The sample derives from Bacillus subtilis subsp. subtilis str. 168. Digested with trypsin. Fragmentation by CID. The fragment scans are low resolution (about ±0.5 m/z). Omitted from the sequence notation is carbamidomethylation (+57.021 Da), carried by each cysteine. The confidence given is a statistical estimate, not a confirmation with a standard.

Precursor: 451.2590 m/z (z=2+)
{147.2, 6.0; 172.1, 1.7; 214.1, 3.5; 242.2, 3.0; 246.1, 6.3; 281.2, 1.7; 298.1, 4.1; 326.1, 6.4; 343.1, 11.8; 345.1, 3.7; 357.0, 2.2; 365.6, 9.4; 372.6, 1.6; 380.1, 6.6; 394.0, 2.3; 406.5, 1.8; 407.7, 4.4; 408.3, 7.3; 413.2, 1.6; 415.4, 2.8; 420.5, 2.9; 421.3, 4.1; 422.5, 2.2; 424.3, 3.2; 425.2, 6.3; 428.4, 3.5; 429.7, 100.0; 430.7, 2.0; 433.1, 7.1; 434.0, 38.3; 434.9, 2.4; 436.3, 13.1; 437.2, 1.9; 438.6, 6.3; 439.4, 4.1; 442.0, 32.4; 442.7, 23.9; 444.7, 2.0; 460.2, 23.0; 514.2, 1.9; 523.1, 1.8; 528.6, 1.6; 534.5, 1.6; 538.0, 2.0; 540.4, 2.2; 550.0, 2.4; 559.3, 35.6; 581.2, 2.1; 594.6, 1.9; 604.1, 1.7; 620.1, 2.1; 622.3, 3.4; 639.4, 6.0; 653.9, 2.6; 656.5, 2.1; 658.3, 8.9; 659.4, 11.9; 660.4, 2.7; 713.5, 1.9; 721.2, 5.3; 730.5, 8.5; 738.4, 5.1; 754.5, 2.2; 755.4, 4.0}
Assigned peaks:
147.2  y1
246.1  y2
460.2  y4
559.3  y5
730.5  y6
365.6  y6^2+
343.1  b3
755.4  b7
326.1  b3-NH3
425.2  b4-NH3
639.4  b6-NH3
738.4  b7-NH3
442.0  parent-H2O^2+
Best candidate: GNK[+43.0058]VDVVK 90%
PTMs: carbamylation on K3
Chemical formula: C38H68N12O13
Theoretical neutral mass: 900.5029 Da
Precursor error: +0.6 ppm
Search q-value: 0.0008
Source protein: Dihydrolipoyl dehydrogenase (pdhD, P21880)
Residues: 109-116
Precursor neutral mass: 900.503 Da